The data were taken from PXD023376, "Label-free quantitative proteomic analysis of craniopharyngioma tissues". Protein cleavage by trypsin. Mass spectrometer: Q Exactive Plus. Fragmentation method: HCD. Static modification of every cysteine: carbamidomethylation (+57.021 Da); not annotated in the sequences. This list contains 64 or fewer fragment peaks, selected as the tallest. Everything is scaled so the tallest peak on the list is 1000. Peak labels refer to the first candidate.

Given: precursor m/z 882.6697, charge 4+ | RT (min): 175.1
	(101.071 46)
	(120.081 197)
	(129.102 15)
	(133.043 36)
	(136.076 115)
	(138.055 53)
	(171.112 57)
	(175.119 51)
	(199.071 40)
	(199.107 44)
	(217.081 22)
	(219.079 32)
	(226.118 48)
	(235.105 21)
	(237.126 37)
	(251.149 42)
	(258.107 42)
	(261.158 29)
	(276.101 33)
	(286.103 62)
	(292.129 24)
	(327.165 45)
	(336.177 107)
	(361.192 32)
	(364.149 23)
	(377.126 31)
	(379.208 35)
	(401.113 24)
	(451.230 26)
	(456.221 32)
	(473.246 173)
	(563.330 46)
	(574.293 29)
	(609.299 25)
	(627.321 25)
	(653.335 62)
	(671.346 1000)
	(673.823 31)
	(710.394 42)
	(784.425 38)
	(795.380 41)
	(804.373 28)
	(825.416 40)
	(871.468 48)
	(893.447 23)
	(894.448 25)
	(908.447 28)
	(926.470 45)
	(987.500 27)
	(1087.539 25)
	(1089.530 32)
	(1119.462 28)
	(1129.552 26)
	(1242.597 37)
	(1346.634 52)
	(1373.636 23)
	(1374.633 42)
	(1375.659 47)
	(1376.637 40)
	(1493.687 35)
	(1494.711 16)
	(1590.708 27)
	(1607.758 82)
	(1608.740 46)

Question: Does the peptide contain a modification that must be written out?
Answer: No, there is none to report.

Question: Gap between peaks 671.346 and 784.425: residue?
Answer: For a gap of 113.079, the match is leucine or isoleucine (L/I), with residue mass 113.084.

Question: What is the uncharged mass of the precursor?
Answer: 3526.650 Da, where the mass equals 4 times (m/z − 1.00728).

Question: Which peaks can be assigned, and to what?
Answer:
175.119  y1
473.246  y4
237.126  y4++
574.293  y5
671.346  y6
336.177  y6++
784.425  y7
871.468  y8
1087.539  y10
251.149  b2
379.208  b3
563.330  b5
710.394  b6
825.416  b7
926.470  b8
1089.530  b9
609.299  b10++
1346.634  b11
673.823  b11++
1493.687  b12
1607.758  b13
804.373  b13++
456.221  y4-NH3
653.335  y6-H2O
1376.637  y12-H2O
361.192  b3-H2O
908.447  b8-H2O
1590.708  b13-NH3
795.380  b13-H2O++
171.112  PT-CO internal
199.071  DT-H2O internal
199.107  PT internal
217.081  DT internal
226.118  PQ internal
235.105  FS internal
258.107  QE internal
292.129  YQ internal
327.165  PQT internal
364.149  FDT internal
101.071  Imm-Q
120.081  Imm-F
133.043  Imm-C(cam)
136.076  Imm-Y

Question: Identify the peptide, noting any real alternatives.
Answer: LHQLAFDTYQEFNPQTSLCFSESIPTPSNR (confident)

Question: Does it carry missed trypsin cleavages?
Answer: Missed cleavages: none.